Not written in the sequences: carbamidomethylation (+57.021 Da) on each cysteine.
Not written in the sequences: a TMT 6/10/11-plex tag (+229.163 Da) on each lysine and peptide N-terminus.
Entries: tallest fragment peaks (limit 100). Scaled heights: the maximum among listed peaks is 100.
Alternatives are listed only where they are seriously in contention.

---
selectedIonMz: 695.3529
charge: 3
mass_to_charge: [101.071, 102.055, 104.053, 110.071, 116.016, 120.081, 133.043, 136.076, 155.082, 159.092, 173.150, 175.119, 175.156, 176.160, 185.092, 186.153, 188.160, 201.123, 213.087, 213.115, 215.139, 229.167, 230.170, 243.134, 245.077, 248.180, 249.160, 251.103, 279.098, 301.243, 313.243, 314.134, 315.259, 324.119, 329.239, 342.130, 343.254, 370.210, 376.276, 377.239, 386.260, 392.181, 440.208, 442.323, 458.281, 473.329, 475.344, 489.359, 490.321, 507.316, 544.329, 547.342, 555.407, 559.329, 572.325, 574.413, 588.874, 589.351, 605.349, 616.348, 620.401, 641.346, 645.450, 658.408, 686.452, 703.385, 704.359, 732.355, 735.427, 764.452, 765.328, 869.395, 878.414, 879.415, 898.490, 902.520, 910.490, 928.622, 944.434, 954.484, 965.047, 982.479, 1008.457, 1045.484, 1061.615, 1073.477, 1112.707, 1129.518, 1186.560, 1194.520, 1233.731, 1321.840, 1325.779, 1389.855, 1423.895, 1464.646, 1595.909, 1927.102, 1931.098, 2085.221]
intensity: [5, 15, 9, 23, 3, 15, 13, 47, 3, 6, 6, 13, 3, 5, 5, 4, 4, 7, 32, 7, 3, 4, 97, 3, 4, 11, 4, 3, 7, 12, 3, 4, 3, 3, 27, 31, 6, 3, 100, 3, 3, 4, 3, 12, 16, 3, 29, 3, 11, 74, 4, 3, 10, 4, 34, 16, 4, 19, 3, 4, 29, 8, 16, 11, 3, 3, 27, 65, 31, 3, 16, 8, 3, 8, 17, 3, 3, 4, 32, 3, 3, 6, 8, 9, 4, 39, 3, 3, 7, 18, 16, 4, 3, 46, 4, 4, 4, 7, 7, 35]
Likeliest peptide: VENCPDELYDIMK
Conf.: confident, 99%
PTMs: only the fixed ones; Calculated mass: 2083.0372 Da; Precursor error: -0.1 ppm; Explained intensity: 60%; Cleavages seen: 11 of 12; Source protein: Tyrosine-protein kinase Lyn (LYN, P07948); Taxon: Homo sapiens; Measured neutral mass: 2083.037 Da; Residues whose order the peaks leave open: P5-D6
Peak labels:
m/z 102.055: immonium E
m/z 104.053: immonium M
m/z 133.043: immonium C(cam)
m/z 136.076: immonium Y
m/z 185.092: internal-PD-CO
m/z 213.087: internal-PD
m/z 215.139: internal-EL-CO
m/z 230.170: intact tag
m/z 243.134: internal-EL
m/z 245.077: internal-DE
m/z 251.103: internal-YD-CO
m/z 279.098: internal-YD
m/z 301.243: a1
m/z 324.119: internal-PDE-H2O
m/z 329.239: b1
m/z 342.130: internal-PDE
m/z 376.276: y1
m/z 392.181: internal-LYD
m/z 458.281: b2
m/z 507.316: y2
m/z 544.329: a3
m/z 572.325: b3
m/z 620.401: y3
m/z 704.359: a4
m/z 732.355: b4
m/z 735.427: y4
m/z 878.414: y12(2+)
m/z 898.490: y5
m/z 944.434: b6
m/z 1045.484: a7
m/z 1073.477: b7
m/z 1186.560: b8
m/z 1464.646: b10

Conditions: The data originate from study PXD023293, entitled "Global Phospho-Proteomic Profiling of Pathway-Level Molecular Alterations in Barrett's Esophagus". Species sampled: Homo sapiens. The sample: material: esophageal biopsy; multiplexed: Barrett's esophagus, paired adjacent normal and non-Barrett's control biopsies. Protease: trypsin. The instrument in this experiment was Q Exactive HF-X. Charge deconvolution was applied to those fragments whose charge was readable.